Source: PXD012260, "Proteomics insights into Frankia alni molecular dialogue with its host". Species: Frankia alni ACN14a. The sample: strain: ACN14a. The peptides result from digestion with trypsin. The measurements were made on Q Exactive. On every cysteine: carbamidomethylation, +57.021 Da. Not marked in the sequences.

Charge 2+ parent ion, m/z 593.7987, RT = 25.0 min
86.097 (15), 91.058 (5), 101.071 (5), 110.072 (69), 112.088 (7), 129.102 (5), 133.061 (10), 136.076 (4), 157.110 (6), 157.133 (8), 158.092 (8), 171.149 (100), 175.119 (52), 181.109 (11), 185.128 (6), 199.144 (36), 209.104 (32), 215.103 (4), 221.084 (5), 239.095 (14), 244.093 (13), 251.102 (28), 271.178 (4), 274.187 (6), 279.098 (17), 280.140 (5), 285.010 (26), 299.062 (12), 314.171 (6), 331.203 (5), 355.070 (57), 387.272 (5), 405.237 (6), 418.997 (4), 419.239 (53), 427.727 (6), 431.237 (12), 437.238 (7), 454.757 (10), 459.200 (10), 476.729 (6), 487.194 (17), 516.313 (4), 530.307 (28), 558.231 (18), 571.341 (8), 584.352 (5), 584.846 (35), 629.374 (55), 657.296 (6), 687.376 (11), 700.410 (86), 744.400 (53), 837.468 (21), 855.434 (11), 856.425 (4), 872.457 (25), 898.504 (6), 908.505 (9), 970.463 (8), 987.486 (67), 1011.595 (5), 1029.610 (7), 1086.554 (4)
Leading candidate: DYAHAVVANAR [0.90]
Modifications: none; Formula: C51H79N17O16; Theoretical neutral mass: 1185.5891 Da; Precursor error: -5.2 ppm; Intensity explained: 47%; Backbone bonds with an ion: 7 of 10; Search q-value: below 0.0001; Source protein: Serine hydroxymethyltransferase (glyA, Q0RRM8); Protein positions: 285-295; Species: Frankia alni; Precursor neutral mass: 1185.583 Da; Order not shown by the fragments: D1-Y2, A8-A10
Peak annotations:
mz,ion
110.072,imm(H)
112.088,imm(R-NH3)
136.076,imm(Y)
157.110,y1-H2O
158.092,y1-NH3
175.119,y1
181.109,int AH-CO
209.104,int AH
251.102,a2
279.098,b2
280.140,int AHA
419.239,y8++
431.237,y4
454.757,y9++
459.200,a4
487.194,b4
530.307,y5
558.231,b5
629.374,y6
657.296,b6
700.410,y7
837.468,y8
908.505,y9
Likely interfering peptide: VVDQGGNELVR, charge 2, m/z 593.31; its peaks: b2 199.144, y2 274.187, b3 314.171, y3 387.272, y4 516.313, y6 687.376, y7 744.400, y8 872.457, y9 987.486, y10 1086.554